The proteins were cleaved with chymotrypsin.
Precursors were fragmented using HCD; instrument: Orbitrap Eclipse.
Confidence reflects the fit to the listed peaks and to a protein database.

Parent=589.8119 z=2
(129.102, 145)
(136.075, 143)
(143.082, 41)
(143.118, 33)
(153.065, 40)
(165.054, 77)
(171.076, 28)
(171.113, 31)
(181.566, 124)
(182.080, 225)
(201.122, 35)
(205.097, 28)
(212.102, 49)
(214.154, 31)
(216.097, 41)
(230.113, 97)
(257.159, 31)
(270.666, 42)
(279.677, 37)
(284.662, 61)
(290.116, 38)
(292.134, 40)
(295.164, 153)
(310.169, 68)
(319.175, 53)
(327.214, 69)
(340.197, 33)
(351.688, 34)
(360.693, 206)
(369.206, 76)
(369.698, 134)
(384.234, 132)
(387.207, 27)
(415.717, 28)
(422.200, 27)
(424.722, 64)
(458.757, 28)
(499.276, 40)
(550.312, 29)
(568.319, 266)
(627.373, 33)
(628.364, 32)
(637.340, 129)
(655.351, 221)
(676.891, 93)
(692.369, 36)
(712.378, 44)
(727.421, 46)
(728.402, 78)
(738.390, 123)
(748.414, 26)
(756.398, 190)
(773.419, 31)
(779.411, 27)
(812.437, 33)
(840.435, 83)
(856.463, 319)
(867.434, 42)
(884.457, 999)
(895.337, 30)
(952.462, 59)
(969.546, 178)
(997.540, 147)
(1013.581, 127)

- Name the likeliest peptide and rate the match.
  {"RAVGPSSTQLY": "99%"}

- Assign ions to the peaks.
  136.075	Y immonium
143.118	internal-AV-CO
171.113	internal-AV
182.080	y1
212.102	internal-TQ-H2O
230.113	internal-TQ
284.662	b6 2+
295.164	y2
319.175	b7-H2O 2+
327.214	b3
369.698	b8-H2O 2+
384.234	b4
499.276	b10 2+
550.312	b6-H2O
568.319	b6
637.340	b7-H2O
655.351	b7
728.402	a8
738.390	b8-H2O
756.398	b8
856.463	a9
867.434	b9-NH3
884.457	b9
969.546	a10
997.540	b10

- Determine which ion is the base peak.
  m/z: 884.457 | Ion: b9 | Description: the first 9 residues (RAVGPSSTQ), charge 1+

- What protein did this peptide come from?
  Cytoplasmic FMR1-interacting protein 1 (CYFIP1, Q7L576), residues 550 to 560.

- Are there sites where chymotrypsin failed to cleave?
  1 in total, after L10.

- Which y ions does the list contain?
  y1 and y2.